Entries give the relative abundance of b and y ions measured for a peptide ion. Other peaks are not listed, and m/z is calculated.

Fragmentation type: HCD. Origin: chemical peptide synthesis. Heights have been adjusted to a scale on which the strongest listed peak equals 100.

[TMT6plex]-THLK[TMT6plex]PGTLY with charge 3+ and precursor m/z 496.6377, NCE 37
907.55: 1 <y6>,
653.92: 2 <b8(2+)>,
597.37: 17 <b7(2+)>,
581.36: 10 <b3>,
550.29: 4 <y5>,
546.85: 9 <b6(2+)>,
469.81: 100 <b4(2+)>,
468.28: 28 <b2>,
331.22: 7 <b1>,
295.17: 4 <y2>,
291.18: 2 <b3(2+)>,
234.64: 4 <b2(2+)>,
182.08: 9 <y1>

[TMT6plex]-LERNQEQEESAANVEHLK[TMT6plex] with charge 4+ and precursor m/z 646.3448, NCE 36
1385.69: 1 <b9>,
1256.64: 2 <b8>,
1039.61: 1 <y7>,
999.54: 2 <b6>,
978.98: 34 <b15(2+)>,
968.57: 3 <y6>,
914.46: 17 <b14(2+)>,
870.50: 2 <b5>,
864.92: 100 <b13(2+)>,
854.53: 4 <y5>,
807.90: 62 <b12(2+)>,
792.41: 2 <y12(2+)>,
772.38: 53 <b11(2+)>,
755.46: 23 <y4>,
736.86: 35 <b10(2+)>,
736.37: 6 <b17(3+)>,
704.36: 2 <y16(3+)>,
698.67: 11 <b16(3+)>,
693.35: 21 <b9(2+)>,
628.83: 11 <b8(2+)>,
626.42: 44 <y3>,
614.31: 11 <y14(3+)>,
599.34: 3 <y9(2+)>,
564.30: 8 <b7(2+)>,
555.83: 1 <y8(2+)>,
520.31: 2 <y7(2+)>,
500.27: 5 <b6(2+)>,
489.36: 67 <y2>,
484.79: 3 <y6(2+)>,
472.30: 3 <b2>,
427.77: 3 <y5(2+)>,
378.23: 5 <y4(2+)>,
376.28: 60 <y1>,
343.25: 3 <b1>,
314.70: 1 <b3(2+)>,
313.71: 40 <y3(2+)>

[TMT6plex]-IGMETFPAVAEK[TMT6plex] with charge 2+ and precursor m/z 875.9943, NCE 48
1076.56: 2 <b8>,
1005.53: 2 <b7>,
908.47: 9 <b6>,
843.51: 8 <y6>,
761.41: 29 <b5>,
746.46: 3 <y5>,
675.42: 6 <y4>,
660.36: 62 <b4>,
576.36: 22 <y3>,
531.32: 48 <b3>,
505.32: 20 <y2>,
400.28: 100 <b2>,
376.28: 53 <y1>,
343.25: 70 <b1>

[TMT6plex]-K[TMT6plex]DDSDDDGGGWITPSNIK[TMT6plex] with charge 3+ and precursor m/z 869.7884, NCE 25
1820.87: 2 <b13>,
1790.88: 1 <y15>,
1719.82: 3 <b12>,
1606.74: 2 <b11>,
1473.79: 3 <y12>,
1420.66: 3 <b10>,
1363.64: 2 <b9>,
1358.76: 8 <y11>,
1306.62: 1 <b8>,
1249.59: 3 <b7>,
1244.72: 1 <y9>,
1187.70: 2 <y8>,
1134.57: 2 <b6>,
1116.54: 4 <b17(2+)>,
1060.00: 3 <b16(2+)>,
1019.54: 2 <b5>,
1002.98: 2 <b15(2+)>,
1001.62: 19 <y7>,
910.94: 74 <b13(2+)>,
888.54: 55 <y6>,
860.41: 79 <b12(2+)>,
817.48: 3 <b3>,
803.87: 74 <b11(2+)>,
787.49: 100 <y5>,
710.83: 22 <b10(2+)>,
702.46: 2 <b2>,
690.43: 7 <y4>,
682.32: 6 <b9(2+)>,
653.81: 3 <b8(2+)>,
625.30: 44 <b7(2+)>,
603.40: 5 <y3>,
594.35: 2 <y8(2+)>,
567.79: 21 <b6(2+)>,
510.27: 14 <b5(2+)>,
489.36: 6 <y2>,
444.77: 16 <y6(2+)>,
409.24: 16 <b3(2+)>,
394.25: 26 <y5(2+)>,
376.28: 15 <y1>,
351.73: 7 <b2(2+)>

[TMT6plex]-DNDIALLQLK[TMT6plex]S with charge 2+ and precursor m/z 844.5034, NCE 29
1343.81: 35 <y10>,
1229.77: 4 <y9>,
1225.70: 10 <b9>,
1114.74: 35 <y8>,
1112.61: 19 <b8>,
1001.66: 24 <y7>,
984.56: 23 <b7>,
930.62: 16 <y6>,
871.47: 33 <b6>,
817.53: 23 <y5>,
791.98: 95 <b10(2+)>,
758.39: 26 <b5>,
704.45: 26 <y4>,
687.35: 22 <b4>,
576.39: 24 <y3>,
574.27: 91 <b3>,
463.31: 27 <y2>,
459.24: 7 <b2>,
345.20: 100 <b1>,
106.05: 1 <y1>

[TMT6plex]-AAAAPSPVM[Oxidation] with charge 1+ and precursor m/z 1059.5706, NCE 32
894.52: 14 <b8>,
698.40: 31 <b6>,
617.30: 5 <y6>,
611.37: 5 <b5>,
546.26: 17 <y5>,
514.32: 100 <b4>,
449.21: 3 <y4>,
443.28: 52 <b3>,
372.24: 18 <b2>,
362.17: 18 <y3>,
301.21: 8 <b1>,
265.12: 1 <y2>,
166.05: 4 <y1>

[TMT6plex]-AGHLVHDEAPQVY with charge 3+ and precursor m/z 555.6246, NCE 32
1159.61: 3 <b9>,
1088.57: 1 <b8>,
959.53: 1 <b7>,
844.50: 1 <b6>,
742.40: 3 <b12(2+)>,
707.44: 8 <b5>,
692.86: 38 <b11(2+)>,
628.83: 9 <b10(2+)>,
608.37: 4 <b4>,
580.31: 100 <b9(2+)>,
544.79: 34 <b8(2+)>,
495.29: 3 <b3>,
480.27: 16 <b7(2+)>,
422.75: 6 <b6(2+)>,
281.15: 11 <y2>,
182.08: 26 <y1>

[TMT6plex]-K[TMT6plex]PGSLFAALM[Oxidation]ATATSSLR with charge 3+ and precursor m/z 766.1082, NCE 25
1066.56: 17 <y10>,
953.47: 50 <y9>,
831.99: 33 <b12(2+)>,
806.44: 50 <y8>,
781.46: 50 <b11(2+)>,
745.94: 50 <b10(2+)>,
735.40: 33 <y7>,
672.43: 100 <b9(2+)>,
634.35: 17 <y6>,
615.88: 100 <b8(2+)>,
580.37: 50 <b7(2+)>,
544.85: 33 <b6(2+)>

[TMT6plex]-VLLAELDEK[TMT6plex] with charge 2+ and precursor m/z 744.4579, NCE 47
1159.68: 1 <y8>,
1046.59: 2 <y7>,
983.60: 3 <b7>,
933.51: 3 <y6>,
868.57: 1 <b6>,
862.47: 3 <y5>,
755.49: 10 <b5>,
733.43: 5 <y4>,
626.44: 15 <b4>,
620.35: 7 <y3>,
555.41: 28 <b3>,
505.32: 28 <y2>,
442.32: 65 <b2>,
376.28: 24 <y1>,
329.24: 100 <b1>

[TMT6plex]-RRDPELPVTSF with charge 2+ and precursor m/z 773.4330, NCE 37
1160.59: 11 <y10>,
996.58: 12 <b6>,
889.47: 35 <y8>,
883.49: 29 <b5>,
690.89: 15 <b10(2+)>,
663.37: 21 <y6>,
657.40: 100 <b3>,
647.38: 13 <b9(2+)>,
596.85: 23 <b8(2+)>,
550.29: 83 <y5>,
547.32: 52 <b7(2+)>,
542.37: 32 <b2>,
498.79: 33 <b6(2+)>,
442.25: 69 <b5(2+)>,
386.27: 55 <b1>,
354.17: 24 <y3>,
253.12: 39 <y2>,
166.09: 30 <y1>